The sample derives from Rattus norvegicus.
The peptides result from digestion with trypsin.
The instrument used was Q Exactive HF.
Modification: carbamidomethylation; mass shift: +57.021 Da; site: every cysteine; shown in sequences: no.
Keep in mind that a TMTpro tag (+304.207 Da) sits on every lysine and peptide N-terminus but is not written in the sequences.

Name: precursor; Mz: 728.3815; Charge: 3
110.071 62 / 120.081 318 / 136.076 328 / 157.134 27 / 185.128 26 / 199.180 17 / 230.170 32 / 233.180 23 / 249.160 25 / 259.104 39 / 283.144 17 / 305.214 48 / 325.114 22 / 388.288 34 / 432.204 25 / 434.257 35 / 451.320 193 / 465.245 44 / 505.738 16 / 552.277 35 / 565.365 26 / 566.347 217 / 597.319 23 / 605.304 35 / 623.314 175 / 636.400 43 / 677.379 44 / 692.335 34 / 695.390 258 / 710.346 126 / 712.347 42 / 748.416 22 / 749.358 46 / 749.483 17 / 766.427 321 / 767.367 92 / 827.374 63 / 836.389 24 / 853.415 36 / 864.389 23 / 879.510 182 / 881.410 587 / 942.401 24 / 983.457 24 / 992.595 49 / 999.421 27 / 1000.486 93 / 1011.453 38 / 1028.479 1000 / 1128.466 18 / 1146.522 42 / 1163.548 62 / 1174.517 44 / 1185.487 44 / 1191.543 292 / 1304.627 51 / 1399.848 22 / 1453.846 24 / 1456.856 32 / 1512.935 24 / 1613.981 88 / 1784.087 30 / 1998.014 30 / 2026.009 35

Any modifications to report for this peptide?
Negative.

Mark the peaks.
b7 1028.479, b6 881.410, imm Y 136.076, y4 766.427, imm F 120.081, b8 1191.543, y3 695.390, y2 566.347, y1 451.320, y5 879.510, b3 623.314, b4 710.346, a7 1000.486, b5 767.367, a8 1163.548, b9 1304.627, y6 992.595, intact tag 305.214, b5-H2O 749.358, y3-H2O 677.379, b8-NH3 1174.517, b1 465.245, int. SGN 259.104, b7-NH3 1011.453, a6 853.415, b2 552.277, b3-H2O 605.304, b4-H2O 692.335, int. LA-CO 157.134, int. LA 185.128, b6-NH3 864.389, y4-H2O 748.416

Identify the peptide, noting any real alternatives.
- CSASGNFYILAEDK (almost certain, 99%)

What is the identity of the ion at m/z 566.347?
The ion y2 accounts for m/z 566.347: the last 2 residues (DK), charge 1+.

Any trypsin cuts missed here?
No missed sites.